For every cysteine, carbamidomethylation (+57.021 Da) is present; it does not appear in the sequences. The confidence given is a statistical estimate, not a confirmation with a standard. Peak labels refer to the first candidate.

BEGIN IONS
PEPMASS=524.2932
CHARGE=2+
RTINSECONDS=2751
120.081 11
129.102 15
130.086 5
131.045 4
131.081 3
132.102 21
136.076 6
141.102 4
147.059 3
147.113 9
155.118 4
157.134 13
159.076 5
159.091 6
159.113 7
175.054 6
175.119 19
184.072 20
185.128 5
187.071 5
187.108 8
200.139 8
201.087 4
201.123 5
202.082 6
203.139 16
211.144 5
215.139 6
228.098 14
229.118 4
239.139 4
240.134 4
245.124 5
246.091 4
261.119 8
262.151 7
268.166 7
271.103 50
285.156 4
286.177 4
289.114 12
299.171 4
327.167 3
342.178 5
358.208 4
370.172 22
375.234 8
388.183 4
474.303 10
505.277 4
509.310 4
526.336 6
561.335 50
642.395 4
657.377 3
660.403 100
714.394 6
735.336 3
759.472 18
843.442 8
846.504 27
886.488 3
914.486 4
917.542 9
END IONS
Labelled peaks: 175.119 (y1), 262.151 (y2), 375.234 (y3), 474.303 (y4), 561.335 (y5), 660.403 (y6), 759.472 (y7), 846.504 (y8), 917.542 (y9), 131.045 (b1), 202.082 (b2), 289.114 (b3), 388.183 (b4), 245.124 (y2-NH3), 358.208 (y3-NH3), 642.395 (y6-H2O), 184.072 (b2-H2O), 271.103 (b3-H2O), 370.172 (b4-H2O), 261.119 (a3), 131.081 (internal-AS-CO), 159.076 (internal-AS), 159.113 (internal-SV-CO), 187.108 (internal-SV), 201.123 (internal-IS), 268.166 (internal-SVV-H2O), 286.177 (internal-SVV)
Suggested sequence: (+43.01)-SASVVSVISR
Estimated confidence: firm, 99%
Modifications: carbamylation on the N-terminus
Chemical formula: C43H78N14O16
Calculated monoisotopic mass: 1046.5720 Da
Precursor error: -0.2 ppm
Taxon: Homo sapiens
Measured neutral mass: 1046.572 Da
Order not shown by the fragments: none

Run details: Species of origin: Homo sapiens. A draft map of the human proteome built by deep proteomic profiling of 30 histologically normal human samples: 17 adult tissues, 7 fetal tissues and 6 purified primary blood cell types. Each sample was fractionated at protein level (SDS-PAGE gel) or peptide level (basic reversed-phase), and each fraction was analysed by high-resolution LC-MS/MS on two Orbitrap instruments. Sample details: clinical group: histologically normal; time: adult; material: monocytes; extract: basic reversed-phase peptide fractionation; method: basic reversed-phase fractionation, LTQ Orbitrap Elite; fraction: 12. Proteins were subjected to digestion with trypsin. The experiment used HCD for fragmentation.